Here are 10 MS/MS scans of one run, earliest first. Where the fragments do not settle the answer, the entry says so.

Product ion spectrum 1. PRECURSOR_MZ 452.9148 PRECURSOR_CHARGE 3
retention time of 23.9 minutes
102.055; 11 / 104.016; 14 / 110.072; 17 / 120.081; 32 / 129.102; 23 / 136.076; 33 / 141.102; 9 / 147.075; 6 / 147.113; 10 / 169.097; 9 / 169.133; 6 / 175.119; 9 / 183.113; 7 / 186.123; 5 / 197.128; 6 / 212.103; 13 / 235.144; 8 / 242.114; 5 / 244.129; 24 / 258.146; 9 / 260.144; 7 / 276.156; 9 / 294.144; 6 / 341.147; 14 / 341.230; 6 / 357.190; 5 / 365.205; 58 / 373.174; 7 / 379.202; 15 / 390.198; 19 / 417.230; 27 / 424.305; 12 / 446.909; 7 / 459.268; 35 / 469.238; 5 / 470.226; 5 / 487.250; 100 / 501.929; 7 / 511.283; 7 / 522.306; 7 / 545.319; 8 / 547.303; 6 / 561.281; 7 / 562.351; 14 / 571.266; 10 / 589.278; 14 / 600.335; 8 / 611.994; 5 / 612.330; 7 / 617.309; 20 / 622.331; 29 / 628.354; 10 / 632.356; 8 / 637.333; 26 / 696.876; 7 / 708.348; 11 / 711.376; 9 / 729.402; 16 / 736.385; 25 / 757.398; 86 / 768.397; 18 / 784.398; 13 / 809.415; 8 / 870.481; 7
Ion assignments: 487.250 is y(4); 757.398 is b(7); 120.081 is imm. F; 244.129 is y(4)++; 129.102 is y(1)-H2O; 390.198 is y(3); 729.402 is a(7); 379.202 is b(7)++; 341.147 is internal PNE; 102.055 is imm. E; 147.113 is y(1); 628.354 is b(6); 258.146 is y(2)-H2O; 276.156 is y(2); 600.335 is y(5); 545.319 is b(5); 373.174 is y(3)-NH3; 446.909 is parent-H2O+++; 870.481 is b(8); 341.230 is b(3); 470.226 is y(4)-NH3; 469.238 is y(4)-H2O
Top hit: ARLFGT(-h2o)EIPNEK - tentative, 60%; ARLFGTE(-h2o)IPNEK - speculative, 25%
Precursor neutral mass: 1355.723 Da

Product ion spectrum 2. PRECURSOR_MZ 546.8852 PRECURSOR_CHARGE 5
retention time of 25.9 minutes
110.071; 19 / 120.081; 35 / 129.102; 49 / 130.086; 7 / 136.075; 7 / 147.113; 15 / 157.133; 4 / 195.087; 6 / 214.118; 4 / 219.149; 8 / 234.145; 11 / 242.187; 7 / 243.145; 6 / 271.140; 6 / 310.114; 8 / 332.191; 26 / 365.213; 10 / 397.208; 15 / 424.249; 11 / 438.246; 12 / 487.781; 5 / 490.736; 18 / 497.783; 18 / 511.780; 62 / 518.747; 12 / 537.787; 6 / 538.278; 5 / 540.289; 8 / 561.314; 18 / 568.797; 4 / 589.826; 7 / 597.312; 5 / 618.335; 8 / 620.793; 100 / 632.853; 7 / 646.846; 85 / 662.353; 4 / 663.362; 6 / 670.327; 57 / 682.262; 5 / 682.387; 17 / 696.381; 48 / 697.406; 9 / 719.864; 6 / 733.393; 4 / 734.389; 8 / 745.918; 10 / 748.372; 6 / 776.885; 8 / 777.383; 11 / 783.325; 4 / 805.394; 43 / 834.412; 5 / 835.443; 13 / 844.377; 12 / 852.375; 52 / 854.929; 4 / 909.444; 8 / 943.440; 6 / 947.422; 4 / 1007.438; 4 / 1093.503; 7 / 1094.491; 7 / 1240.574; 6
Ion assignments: 620.793 is y(10)++; 646.846 is b(13)++; 511.780 is b(9)++; 670.327 is y(11)++; 129.102 is y(1)-H2O; 696.381 is b(14)++; 805.394 is y(15)++; 120.081 is imm. F; 110.071 is imm. H; 561.314 is b(10)++; 397.208 is y(3); 147.113 is y(1); 438.246 is b(8)++; 518.747 is y(8)++; 234.145 is y(2); 777.383 is y(14)++ isotope; 745.918 is b(15)++; 776.885 is y(14)++; 618.335 is b(12)++; 310.114 is b(3); 589.826 is b(11)++; 1093.503 is y(9); 136.075 is imm. Y; 130.086 is y(1)-NH3; 748.372 is y(13)++; 195.087 is b(2); 719.864 is y(12)++; 271.140 is internal VGGG; 1240.574 is y(10); 854.929 is y(16)++; 214.118 is internal VGG
Top hit: HGDKRAPIFVGGGVVFGPRPC(pam)DYSK - fair, 70%
Precursor neutral mass: 2729.390 Da

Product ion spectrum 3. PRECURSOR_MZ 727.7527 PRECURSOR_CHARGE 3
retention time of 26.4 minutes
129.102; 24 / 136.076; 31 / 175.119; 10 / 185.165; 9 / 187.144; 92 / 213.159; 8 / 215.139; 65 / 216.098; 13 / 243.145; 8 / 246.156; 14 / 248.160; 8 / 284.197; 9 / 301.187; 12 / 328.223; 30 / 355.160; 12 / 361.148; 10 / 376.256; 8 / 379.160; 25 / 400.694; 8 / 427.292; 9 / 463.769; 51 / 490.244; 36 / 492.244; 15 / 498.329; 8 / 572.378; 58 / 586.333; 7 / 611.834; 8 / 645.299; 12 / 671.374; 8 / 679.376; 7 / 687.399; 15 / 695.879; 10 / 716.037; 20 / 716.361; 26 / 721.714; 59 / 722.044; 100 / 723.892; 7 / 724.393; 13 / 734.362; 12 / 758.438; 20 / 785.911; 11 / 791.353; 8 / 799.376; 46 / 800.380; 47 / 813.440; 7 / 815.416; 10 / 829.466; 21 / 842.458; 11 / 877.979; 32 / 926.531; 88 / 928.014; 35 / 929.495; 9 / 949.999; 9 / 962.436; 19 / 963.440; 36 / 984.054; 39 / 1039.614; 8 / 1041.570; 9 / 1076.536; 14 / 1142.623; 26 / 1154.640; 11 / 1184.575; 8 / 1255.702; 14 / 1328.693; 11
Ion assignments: 187.144 is a(2); 926.531 is y(9); 215.139 is b(2); 572.378 is y(5); 463.769 is y(9)++; 984.054 is y(18)++; 877.979 is y(16)++; 328.223 is b(3); 1142.623 is b(10); 129.102 is y(1)-H2O; 758.438 is y(7); 687.399 is y(6); 1255.702 is b(11); 355.160 is internal PAAD; 1328.693 is y(12); 1154.640 is y(11); 785.911 is y(14)++; 842.458 is y(15)++; 284.197 is internal IVA; 427.292 is b(4); 185.165 is internal IV-CO; 376.256 is y(3); 498.329 is b(5); 1039.614 is y(10); 213.159 is internal IV; 243.145 is internal NK; 248.160 is y(2)
Top hit: TIIVAINKC(pam)DLPAADPVKTK - good, 90%
Modified residues: propionamide on C9
Elemental formula: C97H169N25O29S
Precursor neutral mass: 2180.236 Da

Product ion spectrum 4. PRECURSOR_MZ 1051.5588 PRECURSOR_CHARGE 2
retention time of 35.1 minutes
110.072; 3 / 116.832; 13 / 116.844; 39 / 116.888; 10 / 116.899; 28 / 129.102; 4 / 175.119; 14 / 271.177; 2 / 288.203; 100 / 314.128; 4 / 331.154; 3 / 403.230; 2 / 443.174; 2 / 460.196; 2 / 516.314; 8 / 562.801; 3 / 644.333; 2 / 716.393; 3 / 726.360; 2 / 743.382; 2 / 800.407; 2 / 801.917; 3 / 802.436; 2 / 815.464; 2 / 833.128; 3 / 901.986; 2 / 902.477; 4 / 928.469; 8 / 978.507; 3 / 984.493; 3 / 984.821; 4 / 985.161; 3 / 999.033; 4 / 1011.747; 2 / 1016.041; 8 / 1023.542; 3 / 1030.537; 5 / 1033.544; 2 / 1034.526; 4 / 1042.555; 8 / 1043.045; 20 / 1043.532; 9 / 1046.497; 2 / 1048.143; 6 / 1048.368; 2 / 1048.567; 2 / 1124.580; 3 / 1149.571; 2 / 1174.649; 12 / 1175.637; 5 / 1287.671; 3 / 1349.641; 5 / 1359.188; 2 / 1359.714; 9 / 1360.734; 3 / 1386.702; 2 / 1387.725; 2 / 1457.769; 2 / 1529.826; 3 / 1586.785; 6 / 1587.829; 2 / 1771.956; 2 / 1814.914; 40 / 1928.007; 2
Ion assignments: 288.203 is y(2); 1814.914 is b(16); 1043.045 is parent-NH3++; 175.119 is y(1); 1174.649 is y(10); 1359.714 is y(12); 1042.555 is parent-H2O++; 928.469 is b(8); 516.314 is y(4); 1586.785 is b(14); 314.128 is b(2)-NH3; 716.393 is y(6); 1124.580 is b(10); 1529.826 is y(14); 978.507 is y(8); 562.801 is b(10)++; 1287.671 is b(11); 331.154 is b(2); 1771.956 is y(16); 743.382 is b(6); 800.407 is b(7); 271.177 is y(2)-NH3; 815.464 is y(7); 460.196 is b(3); 726.360 is b(6)-NH3; 1386.702 is b(12); 1457.769 is b(13); 1928.007 is b(17); 644.333 is b(11)++; 403.230 is y(3); 443.174 is b(3)-NH3
Top hit: C(pam)RELGLGQPVYVAELDLR - fair, 75%
Precursor neutral mass: 2101.103 Da

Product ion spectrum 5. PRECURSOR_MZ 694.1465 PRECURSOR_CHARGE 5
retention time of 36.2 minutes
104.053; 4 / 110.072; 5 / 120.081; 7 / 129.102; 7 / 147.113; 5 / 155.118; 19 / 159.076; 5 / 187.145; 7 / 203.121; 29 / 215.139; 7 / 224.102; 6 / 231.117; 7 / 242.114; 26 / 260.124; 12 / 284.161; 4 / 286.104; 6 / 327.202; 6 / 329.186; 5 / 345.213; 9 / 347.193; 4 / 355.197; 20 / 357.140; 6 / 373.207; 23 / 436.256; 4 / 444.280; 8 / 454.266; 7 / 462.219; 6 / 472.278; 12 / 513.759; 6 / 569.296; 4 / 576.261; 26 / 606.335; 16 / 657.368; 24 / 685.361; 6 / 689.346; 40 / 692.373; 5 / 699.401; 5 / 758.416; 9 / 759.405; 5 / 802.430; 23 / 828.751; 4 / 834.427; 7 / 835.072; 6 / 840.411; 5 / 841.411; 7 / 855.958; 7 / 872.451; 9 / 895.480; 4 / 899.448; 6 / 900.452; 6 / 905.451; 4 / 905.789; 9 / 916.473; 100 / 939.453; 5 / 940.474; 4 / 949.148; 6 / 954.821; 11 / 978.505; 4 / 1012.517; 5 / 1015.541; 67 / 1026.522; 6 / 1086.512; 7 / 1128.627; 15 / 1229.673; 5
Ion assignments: 203.121 is a(2); 657.368 is y(6); 954.821 is y(24)+++; 758.416 is y(7); 905.789 is y(23)+++; 834.427 is y(21)+++; 120.081 is imm. F; 855.958 is y(15)++; 231.117 is b(2); 513.759 is y(9)++; 1026.522 is y(9); 110.072 is imm. H; 329.186 is y(6)++; 104.053 is imm. M; 978.505 is y(25)+++; 895.480 is y(8)
Top hit: VMDSTAFTLC(pam)MDNKKPIIVFDMHTPGNITR - speculative, 30%
Precursor neutral mass: 3465.696 Da

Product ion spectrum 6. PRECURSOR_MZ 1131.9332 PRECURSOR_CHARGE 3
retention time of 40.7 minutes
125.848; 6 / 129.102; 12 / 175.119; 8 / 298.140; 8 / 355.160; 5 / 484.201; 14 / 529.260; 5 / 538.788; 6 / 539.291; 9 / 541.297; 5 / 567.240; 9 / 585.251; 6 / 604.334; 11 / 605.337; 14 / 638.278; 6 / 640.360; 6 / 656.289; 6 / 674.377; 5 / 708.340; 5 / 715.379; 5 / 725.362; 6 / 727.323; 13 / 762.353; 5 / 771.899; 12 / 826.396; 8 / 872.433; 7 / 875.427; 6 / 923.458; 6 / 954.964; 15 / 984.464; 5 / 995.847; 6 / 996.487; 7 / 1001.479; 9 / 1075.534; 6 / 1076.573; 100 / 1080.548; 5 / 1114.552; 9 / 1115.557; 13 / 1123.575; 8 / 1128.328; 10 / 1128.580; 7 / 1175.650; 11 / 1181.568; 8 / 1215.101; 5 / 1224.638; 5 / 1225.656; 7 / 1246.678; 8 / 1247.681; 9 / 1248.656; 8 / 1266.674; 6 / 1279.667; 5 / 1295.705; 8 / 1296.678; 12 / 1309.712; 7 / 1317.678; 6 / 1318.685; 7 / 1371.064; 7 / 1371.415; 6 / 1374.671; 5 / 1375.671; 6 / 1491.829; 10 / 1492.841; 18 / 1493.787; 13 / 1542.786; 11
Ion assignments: 1076.573 is y(10); 484.201 is internal PAEGE; 1296.678 is b(14); 129.102 is a(2); 1175.650 is y(11); 1247.681 is y(12) isotope; 1246.678 is y(12); 298.140 is internal PAE; 175.119 is y(1); 1225.656 is b(13); 640.360 is b(7); 538.788 is y(10)++; 585.251 is internal PAEGET; 355.160 is internal PAEG; 1080.548 is b(12)-NH3; 1279.667 is b(14)-NH3; 674.377 is y(6); 541.297 is b(6)
Top hit: VGDGVLVLN(deam)GTAQAPVPAEGETAAVPGFTGTVELR - tentative, 55%; VGDGVLVLNGTAQAPVPAEGETAAVPGFTGTVELR with an M+1 precursor - speculative, 30%
Precursor neutral mass: 3392.778 Da

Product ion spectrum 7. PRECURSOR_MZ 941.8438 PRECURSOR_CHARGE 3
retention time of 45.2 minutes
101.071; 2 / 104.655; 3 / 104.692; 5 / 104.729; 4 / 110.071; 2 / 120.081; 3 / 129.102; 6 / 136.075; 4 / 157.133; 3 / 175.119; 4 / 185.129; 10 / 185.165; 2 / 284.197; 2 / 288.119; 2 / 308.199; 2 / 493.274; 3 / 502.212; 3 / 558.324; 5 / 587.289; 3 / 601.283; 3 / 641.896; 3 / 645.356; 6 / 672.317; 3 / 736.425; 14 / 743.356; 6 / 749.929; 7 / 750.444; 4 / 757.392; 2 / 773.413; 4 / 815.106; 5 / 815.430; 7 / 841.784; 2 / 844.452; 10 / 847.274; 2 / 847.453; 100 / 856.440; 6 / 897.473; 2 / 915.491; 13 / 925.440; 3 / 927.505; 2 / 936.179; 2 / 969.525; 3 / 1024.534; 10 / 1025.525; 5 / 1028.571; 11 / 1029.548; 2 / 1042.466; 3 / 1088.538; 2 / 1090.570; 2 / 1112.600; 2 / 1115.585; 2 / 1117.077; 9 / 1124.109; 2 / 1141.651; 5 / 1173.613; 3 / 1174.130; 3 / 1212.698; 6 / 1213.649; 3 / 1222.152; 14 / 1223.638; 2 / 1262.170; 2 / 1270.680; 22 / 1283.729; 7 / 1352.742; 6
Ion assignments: 847.453 is y(23)+++; 1270.680 is y(23)++; 1222.152 is y(22)++; 1024.534 is y(18)++; 185.129 is b(2); 1117.077 is y(20)++; 749.929 is y(14)++; 175.119 is y(1); 136.075 is imm. Y; 1173.613 is y(21)++; 493.274 is internal PPIGQ; 157.133 is a(2); 641.896 is y(12)++; 284.197 is b(3); 1262.170 is y(23)-NH3++; 1029.548 is b(10)-H2O; 308.199 is internal PPI; 101.071 is imm. Q; 1223.638 is b(23)-NH3++; 936.179 is parent-NH3+++
Top hit: LAVPPIGQPC(pam)YDSENRLVGIVLGVSR - speculative, 35%
Precursor neutral mass: 2822.510 Da

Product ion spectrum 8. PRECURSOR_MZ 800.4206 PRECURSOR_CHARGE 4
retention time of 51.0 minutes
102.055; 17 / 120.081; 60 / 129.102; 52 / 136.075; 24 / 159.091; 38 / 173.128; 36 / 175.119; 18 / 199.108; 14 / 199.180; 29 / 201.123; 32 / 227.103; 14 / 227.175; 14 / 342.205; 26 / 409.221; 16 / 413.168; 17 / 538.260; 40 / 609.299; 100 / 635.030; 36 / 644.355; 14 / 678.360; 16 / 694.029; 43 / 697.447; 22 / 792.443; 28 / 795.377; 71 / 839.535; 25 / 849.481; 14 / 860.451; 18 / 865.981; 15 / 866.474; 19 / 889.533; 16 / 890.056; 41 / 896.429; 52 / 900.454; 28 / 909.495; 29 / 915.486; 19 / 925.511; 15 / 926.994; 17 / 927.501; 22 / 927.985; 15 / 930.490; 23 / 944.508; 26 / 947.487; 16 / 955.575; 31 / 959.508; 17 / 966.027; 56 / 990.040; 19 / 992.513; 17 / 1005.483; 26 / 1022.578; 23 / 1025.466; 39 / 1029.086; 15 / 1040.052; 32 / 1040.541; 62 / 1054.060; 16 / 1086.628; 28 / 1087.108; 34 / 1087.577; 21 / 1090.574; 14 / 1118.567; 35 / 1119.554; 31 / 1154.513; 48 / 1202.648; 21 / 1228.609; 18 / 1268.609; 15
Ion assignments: 609.299 is y(5); 795.377 is y(6); 120.081 is imm. F; 966.027 is b(18)++; 896.429 is y(7); 1154.513 is y(9); 538.260 is y(4); 1025.466 is y(8); 159.091 is imm. W; 173.128 is a(2); 1087.108 is b(20)++; 201.123 is b(2); 909.495 is b(17)++; 199.180 is internal II-CO; 136.075 is imm. Y; 1022.578 is b(19)++; 930.490 is b(25)+++; 915.486 is y(16)-NH3++; 175.119 is y(1); 102.055 is imm. E; 409.221 is y(3); 227.175 is internal II; 644.355 is b(18)+++
Top hit: SLFPKSEVDKYGKPLAGIIEETWAEFSR with an M+1 precursor - good, 90%
Modified residues: none
Elemental formula: C148H225N35O44
Precursor neutral mass: 3197.653 Da (M+1 peak)

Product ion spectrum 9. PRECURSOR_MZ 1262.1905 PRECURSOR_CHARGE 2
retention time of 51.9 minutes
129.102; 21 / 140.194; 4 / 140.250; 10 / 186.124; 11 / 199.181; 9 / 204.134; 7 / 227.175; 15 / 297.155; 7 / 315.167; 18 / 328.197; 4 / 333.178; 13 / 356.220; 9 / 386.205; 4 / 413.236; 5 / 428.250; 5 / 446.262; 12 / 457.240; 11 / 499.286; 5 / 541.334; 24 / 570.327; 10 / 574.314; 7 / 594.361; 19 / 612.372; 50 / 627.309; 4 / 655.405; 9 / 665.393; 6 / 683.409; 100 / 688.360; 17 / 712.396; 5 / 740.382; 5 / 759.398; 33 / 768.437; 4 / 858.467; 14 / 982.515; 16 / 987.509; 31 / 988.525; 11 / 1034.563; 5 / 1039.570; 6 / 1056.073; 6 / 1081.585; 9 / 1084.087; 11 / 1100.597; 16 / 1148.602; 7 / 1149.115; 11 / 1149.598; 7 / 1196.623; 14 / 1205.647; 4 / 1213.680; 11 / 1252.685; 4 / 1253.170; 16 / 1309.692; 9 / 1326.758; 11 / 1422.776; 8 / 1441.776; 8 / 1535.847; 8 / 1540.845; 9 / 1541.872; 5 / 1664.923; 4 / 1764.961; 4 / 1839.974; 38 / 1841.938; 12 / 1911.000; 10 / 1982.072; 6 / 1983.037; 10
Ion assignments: 683.409 is b(7); 612.372 is b(6); 1839.974 is y(17); 759.398 is y(7); 987.509 is y(9); 541.334 is b(5); 129.102 is y(1)-H2O; 594.361 is b(6)-H2O; 315.167 is y(3)-H2O; 688.360 is y(6); 982.515 is b(10); 1253.170 is parent-NH3++; 1100.597 is y(10); 227.175 is b(2); 858.467 is y(8); 1196.623 is b(12); 333.178 is y(3); 446.262 is y(4); 1084.087 is y(21)++; 1213.680 is y(11); 1326.758 is y(12); 186.124 is y(2)-H2O; 1911.000 is y(18); 1309.692 is b(13); 356.220 is b(3); 199.181 is a(2); 1540.845 is y(14); 1081.585 is b(11); 1422.776 is b(14); 1535.847 is b(15); 1441.776 is y(13); 204.134 is y(2); 574.314 is y(5); 1148.602 is y(22)++; 1982.072 is y(19); 665.393 is b(7)-H2O; 413.236 is b(4); 712.396 is y(13)-H2O++; 428.250 is y(4)-H2O; 1252.685 is parent-H2O++; 1664.923 is b(16); 328.197 is internal GKAA; 768.437 is b(15)++; 386.205 is internal EGKA
Top hit: ILEGKAAPSDVDLLIEVANQIEGK with an M+1 precursor - firm, 99%
Modified residues: none
Elemental formula: C111H188N28O38
Precursor neutral mass: 2522.366 Da (M+1 peak)

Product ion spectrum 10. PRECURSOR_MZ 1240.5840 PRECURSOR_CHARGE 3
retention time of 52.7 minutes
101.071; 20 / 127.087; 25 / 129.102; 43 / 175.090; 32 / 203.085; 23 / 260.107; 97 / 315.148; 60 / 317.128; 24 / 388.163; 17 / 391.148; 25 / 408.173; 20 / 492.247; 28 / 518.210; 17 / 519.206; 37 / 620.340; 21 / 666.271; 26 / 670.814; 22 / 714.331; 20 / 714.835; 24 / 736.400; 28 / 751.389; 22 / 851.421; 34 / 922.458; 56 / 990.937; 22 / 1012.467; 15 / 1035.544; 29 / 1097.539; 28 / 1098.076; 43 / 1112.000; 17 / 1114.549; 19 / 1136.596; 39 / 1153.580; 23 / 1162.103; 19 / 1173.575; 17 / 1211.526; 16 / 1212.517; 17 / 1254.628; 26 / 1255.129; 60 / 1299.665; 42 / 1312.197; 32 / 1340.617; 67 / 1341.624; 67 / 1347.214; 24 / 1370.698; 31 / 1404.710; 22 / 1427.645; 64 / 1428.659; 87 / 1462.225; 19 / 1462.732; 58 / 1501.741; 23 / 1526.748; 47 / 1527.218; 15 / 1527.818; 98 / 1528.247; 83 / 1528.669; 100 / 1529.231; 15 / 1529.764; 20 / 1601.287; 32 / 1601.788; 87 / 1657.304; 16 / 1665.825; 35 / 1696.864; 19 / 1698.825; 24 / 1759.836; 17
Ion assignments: 260.107 is b(3); 1601.788 is y(27)++ isotope; 1428.659 is y(12) isotope; 1341.624 is y(11) isotope; 1340.617 is y(11); 1427.645 is y(12); 1255.129 is y(21)++; 1462.732 is y(25)++ isotope; 1526.748 is y(13); 1098.076 is y(19)++; 129.102 is y(1)-H2O; 519.206 is b(5); 1601.287 is y(27)++; 175.090 is a(2); 492.247 is y(4); 666.271 is b(6); 391.148 is b(4); 714.835 is y(12)++ isotope; 1347.214 is y(23)++; 317.128 is internal GMQ; 203.085 is b(2); 1153.580 is y(20)-NH3++; 751.389 is y(6); 670.814 is y(11)++; 1404.710 is y(24)++; 620.340 is y(5); 101.071 is imm. Q; 714.331 is y(12)++; 1162.103 is y(20)++; 1462.225 is y(25)++; 1114.549 is y(9); 1012.467 is b(17)++
Top hit: AMGMQFMDDAIWQKLQQ(deam)GIVSPEEAYMKCIEK - tentative, 40%; AMGMQFMDDAIWQKLQ(deam)QGIVSPEEAYMKCIEK - speculative, 35%; AMGMQFMDDAIWQ(deam)KLQQGIVSPEEAYMKCIEK - speculative, 25%
Precursor neutral mass: 3718.730 Da

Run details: The origin of the sample is Akkermansia muciniphila ATCC BAA-835. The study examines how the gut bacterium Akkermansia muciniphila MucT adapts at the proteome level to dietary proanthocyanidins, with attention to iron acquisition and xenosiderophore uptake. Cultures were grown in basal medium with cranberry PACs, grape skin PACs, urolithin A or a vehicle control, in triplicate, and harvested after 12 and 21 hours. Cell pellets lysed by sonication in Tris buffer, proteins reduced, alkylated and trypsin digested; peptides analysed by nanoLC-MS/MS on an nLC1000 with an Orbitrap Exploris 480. Recorded for this sample: strain: MucT (ATCC BAA-835); material: cells; medium: basal medium; treatment: vehicle control; time: 21 h. Enzymatic digestion was performed using trypsin. Run on Orbitrap Exploris 480, fragmented with HCD.